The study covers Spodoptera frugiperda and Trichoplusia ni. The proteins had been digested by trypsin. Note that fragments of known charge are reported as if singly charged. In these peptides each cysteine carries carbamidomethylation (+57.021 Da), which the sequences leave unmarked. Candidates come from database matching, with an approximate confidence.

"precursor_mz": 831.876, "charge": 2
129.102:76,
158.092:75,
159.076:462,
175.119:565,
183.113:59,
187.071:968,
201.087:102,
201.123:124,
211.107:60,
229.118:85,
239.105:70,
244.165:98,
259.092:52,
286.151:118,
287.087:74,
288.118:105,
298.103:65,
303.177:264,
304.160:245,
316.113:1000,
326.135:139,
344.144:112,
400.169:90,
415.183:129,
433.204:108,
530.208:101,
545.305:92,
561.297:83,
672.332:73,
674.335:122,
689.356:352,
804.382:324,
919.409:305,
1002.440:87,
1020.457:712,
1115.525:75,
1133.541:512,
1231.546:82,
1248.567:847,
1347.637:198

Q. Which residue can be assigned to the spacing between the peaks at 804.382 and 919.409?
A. The difference is 115.027, which corresponds to aspartate (D), residue mass 115.027.

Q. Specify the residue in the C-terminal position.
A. R = arginine.

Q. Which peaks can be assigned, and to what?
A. 175.119: y1 +R, 304.160: y2 +E, 433.204: y3 +E, 561.297: y4 +K, 689.356: y5 +Q, 804.382: y6 +D, 919.409: y7 +D, 1020.457: y8 +T, 1133.541: y9 +L, 1248.567: y10 +D, 1347.637: y11 +V, 187.071: b2 +DA, 316.113: b3 +E, 415.183: b4 +V, 530.208: b5 +D, 158.092: y1-NH3, 286.151: y2-H2O, 672.332: y5-NH3, 1002.440: y8-H2O, 1115.525: y9-H2O, 1231.546: y10-NH3, 298.103: b3-H2O, 159.076: a2, 288.118: a3, 201.087: internal AE, 201.123: internal EV-CO, 211.107: internal EV-H2O, 229.118: internal EV, 259.092: internal EE, 326.135: internal EVD-H2O, 344.144: internal EVD

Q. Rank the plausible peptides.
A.
#1 DAEVDLTDDQKEER (high, 99%)

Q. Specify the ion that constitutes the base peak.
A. m/z 316.113 is b3: the first 3 residues (DAE), charge 1+.

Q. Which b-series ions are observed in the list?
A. b2, b3, b4 and b5.

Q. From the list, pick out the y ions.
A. y1, y2, y3, y4, y5, y6, y7, y8, y9, y10 and y11.